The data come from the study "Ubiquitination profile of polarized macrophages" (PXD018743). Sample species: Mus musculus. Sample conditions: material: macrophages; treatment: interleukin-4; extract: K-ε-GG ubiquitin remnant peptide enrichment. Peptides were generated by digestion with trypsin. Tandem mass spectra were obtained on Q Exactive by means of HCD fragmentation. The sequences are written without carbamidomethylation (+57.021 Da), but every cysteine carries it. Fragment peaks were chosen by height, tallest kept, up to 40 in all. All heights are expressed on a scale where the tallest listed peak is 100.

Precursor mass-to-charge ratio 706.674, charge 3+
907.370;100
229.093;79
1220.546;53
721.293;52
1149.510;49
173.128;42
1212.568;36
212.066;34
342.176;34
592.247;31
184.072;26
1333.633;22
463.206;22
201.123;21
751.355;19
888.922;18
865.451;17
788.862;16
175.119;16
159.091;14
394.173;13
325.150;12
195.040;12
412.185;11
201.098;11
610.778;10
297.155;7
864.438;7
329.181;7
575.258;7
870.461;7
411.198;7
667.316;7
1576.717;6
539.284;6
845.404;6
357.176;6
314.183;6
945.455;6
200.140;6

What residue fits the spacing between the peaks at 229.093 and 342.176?
They sit 113.083 apart, and that matches leucine or isoleucine (L/I) (residue mass 113.084).

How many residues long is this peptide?
17 amino acid residues.

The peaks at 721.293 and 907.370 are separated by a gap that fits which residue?
Subtraction gives 186.077, which matches the residue mass of tryptophan (W) (186.079).

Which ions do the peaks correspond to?
  175.119 y1 +R
  463.206 y3 +CQ
  592.247 y4 +E
  721.293 y5 +E
  907.370 y6 +W
  1149.510 y7 +K(+114.04)
  575.258 y7 2+
  1220.546 y8 +A
  610.778 y8 2+
  1333.633 y9 +L
  667.316 y9 2+
  1576.717 y12 +GDA
  788.862 y12 2+
  845.404 y13 2+ +L
  888.922 y14 2+ +S
  945.455 y15 2+ +L
  229.093 b2 +NN
  342.176 b3 +L
  212.066 b2-NH3
  325.150 b3-NH3
  411.198 b4-H2O
  412.185 b4-NH3
  201.098 a2
  314.183 a3
  173.128 LS-CO internal
  201.123 LS internal
  357.176 LGDA internal
  159.091 imm W

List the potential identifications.
1. NNLSLGDALAK(+114.04)WEECQR	almost certain, 99%

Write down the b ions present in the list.
b2 and b3.

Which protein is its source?
Patatin-like phospholipase domain-containing protein 2 (Pnpla2, Q8BJ56), residues 427 to 443.

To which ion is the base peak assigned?
The peak at m/z 907.370 is the ion y6, which here means the last 6 residues (WEECQR), charge 1+.

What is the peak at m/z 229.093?
The ion b2 accounts for m/z 229.093: the first 2 residues (NN), charge 1+.